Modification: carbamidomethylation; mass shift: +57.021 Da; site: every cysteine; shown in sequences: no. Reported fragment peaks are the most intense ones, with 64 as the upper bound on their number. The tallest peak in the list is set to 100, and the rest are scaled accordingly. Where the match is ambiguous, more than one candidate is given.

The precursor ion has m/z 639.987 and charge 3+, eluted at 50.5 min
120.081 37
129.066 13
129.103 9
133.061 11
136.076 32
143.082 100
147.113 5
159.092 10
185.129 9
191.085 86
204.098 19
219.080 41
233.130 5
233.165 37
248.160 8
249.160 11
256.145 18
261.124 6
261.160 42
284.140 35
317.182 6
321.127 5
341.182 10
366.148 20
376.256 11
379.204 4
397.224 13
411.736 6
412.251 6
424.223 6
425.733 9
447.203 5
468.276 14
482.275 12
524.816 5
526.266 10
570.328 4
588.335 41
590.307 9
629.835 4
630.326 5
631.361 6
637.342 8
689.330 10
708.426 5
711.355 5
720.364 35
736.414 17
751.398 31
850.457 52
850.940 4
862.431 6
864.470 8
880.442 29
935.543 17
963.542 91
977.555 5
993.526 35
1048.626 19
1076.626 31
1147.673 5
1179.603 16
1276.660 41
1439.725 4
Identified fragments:
a_2	191.085
internal FL	261.160
y_5	588.335
y_10	1276.660
b_2	219.080
imm(F)	120.081
internal FL-CO	233.165
internal PW	284.140
y_8	993.526
y_11++	720.364
imm(Y)	136.076
y_6	751.398
y_7	880.442
b_3	366.148
internal PW-CO	256.145
y_9	1179.603
internal PWL	397.224
y_3	376.256
internal PWLE	526.266
internal PDK	341.182
internal PWLEY	689.330
imm(W)	159.092
y_9++	590.307
y_1-H2O	129.103
y_2	248.160
y_7-H2O	862.431
internal YP	261.124
internal FLY	424.223
internal YP-CO	233.130
y_1	147.113
y_10-NH3++	630.326
y_11-H2O++	711.355
internal YPW	447.203
y_5-H2O	570.328
y_11	1439.725
Matches:
  SMFLYPWLEYPDKTK - 99%
Modified residues: none | Bonds covered: 12 of 14 | Observed mass: 1916.939 Da | Order not fixed by the main ion series: S1-M2, P11-D12

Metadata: Sample details: run type: standard. The fragments were produced by HCD. The peptides are synthetic standards.